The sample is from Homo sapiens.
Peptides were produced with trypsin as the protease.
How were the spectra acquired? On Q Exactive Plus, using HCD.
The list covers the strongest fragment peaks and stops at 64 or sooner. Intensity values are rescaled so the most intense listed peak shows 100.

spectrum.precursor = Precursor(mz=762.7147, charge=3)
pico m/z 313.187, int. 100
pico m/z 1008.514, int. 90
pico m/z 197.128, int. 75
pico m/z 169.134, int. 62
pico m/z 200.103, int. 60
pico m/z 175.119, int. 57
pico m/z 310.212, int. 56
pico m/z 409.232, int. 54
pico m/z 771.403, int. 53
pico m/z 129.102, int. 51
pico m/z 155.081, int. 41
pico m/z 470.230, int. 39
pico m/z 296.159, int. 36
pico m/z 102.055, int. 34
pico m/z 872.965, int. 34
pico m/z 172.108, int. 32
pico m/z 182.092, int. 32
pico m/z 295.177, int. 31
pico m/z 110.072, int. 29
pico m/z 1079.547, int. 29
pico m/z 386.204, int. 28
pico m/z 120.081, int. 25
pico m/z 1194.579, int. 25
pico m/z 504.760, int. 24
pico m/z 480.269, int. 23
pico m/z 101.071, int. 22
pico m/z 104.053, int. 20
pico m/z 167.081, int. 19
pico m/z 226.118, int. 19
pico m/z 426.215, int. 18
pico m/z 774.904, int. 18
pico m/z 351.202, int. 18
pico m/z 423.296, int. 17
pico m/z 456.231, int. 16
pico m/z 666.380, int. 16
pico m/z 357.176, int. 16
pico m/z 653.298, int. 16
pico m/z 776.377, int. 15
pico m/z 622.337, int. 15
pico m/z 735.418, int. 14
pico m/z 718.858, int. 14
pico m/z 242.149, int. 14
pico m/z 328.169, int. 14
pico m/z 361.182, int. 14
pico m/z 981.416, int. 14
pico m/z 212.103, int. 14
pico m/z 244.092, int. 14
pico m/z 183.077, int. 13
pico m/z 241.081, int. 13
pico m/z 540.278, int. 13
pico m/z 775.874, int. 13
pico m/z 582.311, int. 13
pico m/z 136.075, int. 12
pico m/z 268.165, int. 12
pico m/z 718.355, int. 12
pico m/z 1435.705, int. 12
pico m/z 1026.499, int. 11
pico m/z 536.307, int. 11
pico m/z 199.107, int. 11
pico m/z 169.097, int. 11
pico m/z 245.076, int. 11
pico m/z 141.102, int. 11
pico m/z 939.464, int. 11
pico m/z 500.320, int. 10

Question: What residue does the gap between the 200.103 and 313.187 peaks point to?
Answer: The interval measures 113.084 and matches leucine or isoleucine (L/I), residue mass 113.084.

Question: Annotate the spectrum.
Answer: a1 = 101.07; immonium M = 104.05; immonium H = 110.07; internal-AP-CO = 141.10; internal-PG = 155.08; internal-AP = 169.10; internal-PV-CO = 169.13; a2 = 172.11; y1 = 175.12; b2-H2O = 182.09; b2-NH3 = 183.08; internal-PV = 197.13; b2 = 200.10; internal-APG = 226.12; internal-LQ = 242.15; internal-QD = 244.09; b3-H2O = 295.18; b3-NH3 = 296.16; internal-PVI = 310.21; b3 = 313.19; internal-MPV = 328.17; internal-LQD = 357.18; y7++ = 386.20; y3 = 409.23; internal-PVIL = 423.30; b4-H2O = 426.22; y9-H3PO4++ = 456.23; y4 = 480.27; y10-H3PO4++ = 504.76; y11-H3PO4++ = 540.28; b6-H2O = 622.34; internal-PVILQD = 666.38; y14-H3PO4++ = 718.36; y14-H3PO4++ iso1 = 718.86; b7-H2O = 735.42; y7 = 771.40; y15-H3PO4++ = 774.90; y17-H3PO4++ = 872.97; b18++ = 939.46; y10-H3PO4 = 1008.51; y20++ = 1079.55; y12-H3PO4 = 1194.58; y14-H3PO4 = 1435.71

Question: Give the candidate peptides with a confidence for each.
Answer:
1. QALMPVILQDAPS[+79.9663]APGHAPHR (very strong, 99%)

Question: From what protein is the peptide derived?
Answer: Serine/threonine-protein kinase D2 (PRKD2, Q9BZL6), residues 506 to 526.